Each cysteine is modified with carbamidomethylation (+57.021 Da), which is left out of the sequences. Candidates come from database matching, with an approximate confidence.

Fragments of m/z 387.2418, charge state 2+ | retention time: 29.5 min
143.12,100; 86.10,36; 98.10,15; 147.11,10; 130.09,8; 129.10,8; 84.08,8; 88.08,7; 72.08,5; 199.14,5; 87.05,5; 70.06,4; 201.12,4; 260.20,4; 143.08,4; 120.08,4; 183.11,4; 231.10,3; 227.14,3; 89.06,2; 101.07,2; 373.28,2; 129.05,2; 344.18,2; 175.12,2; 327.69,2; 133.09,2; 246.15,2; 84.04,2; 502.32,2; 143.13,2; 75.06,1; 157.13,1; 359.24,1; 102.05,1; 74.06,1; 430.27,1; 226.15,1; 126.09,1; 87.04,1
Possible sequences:
1. TGIEIIK, probability 0.70
Observed mass: 772.469 Da
Annotated peaks: 74.06 a_1, 84.04 imm. E-H2O, 84.08 imm. K-NH3, 86.10 imm. L/I, 102.05 imm. E, 129.10 y_1-H2O, 130.09 y_1-NH3, 147.11 y_1, 260.20 y_2, 373.28 y_3, 502.32 y_4

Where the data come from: Proteins were subjected to digestion with trypsin. Peptides were fragmented with HCD.